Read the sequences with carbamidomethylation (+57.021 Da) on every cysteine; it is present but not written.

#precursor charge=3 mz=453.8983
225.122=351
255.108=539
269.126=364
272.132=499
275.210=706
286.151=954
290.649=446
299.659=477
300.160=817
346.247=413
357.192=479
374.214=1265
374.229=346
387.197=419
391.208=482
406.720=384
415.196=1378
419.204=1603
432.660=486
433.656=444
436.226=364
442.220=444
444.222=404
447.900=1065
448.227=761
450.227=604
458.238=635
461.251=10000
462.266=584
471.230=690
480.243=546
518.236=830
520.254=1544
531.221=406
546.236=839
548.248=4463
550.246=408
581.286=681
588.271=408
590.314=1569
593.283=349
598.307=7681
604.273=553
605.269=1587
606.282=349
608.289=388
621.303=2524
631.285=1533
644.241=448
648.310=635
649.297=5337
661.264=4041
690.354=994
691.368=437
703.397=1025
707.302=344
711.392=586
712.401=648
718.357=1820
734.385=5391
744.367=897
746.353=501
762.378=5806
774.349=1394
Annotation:
* 255.108 = b2-NH3
* 272.132 = b2
* 286.151 = y2-NH3
* 290.649 = y5-H2O++
* 299.659 = y5++
* 357.192 = y3-NH3
* 374.214 = y3
* 391.208 = a3
* 406.720 = y7++
* 419.204 = b3
* 444.222 = y4-NH3
* 447.900 = precursor-H2O+++
* 448.227 = precursor-NH3+++
* 450.227 = b7++
* 461.251 = y4
* 520.254 = b9-H2O++
* 531.221 = b4-NH3
* 548.248 = b4
* 581.286 = y5-NH3
* 593.283 = b10++
* 598.307 = y5
* 621.303 = a5
* 631.285 = b5-H2O
* 649.297 = b5
* 711.392 = y6
* 734.385 = a6
* 744.367 = b6-H2O
* 762.378 = b6
Hits:
  RDFETLHSAQR (confidence 99%)
Molecular formula: C57H90N20O19 | Theoretical neutral mass: 1358.6691 Da | Precursor error: +2.9 ppm | Share of listed intensity explained: 67% | Backbone bonds with an ion: 8 of 10 | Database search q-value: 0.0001 | Measured neutral mass: 1358.673 Da | Residues the ladder does not order: R1-D2, A9-Q10

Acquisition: The specimen is from Adineta vaga. Cleavage enzyme: trypsin. Acquired on timsTOF Pro.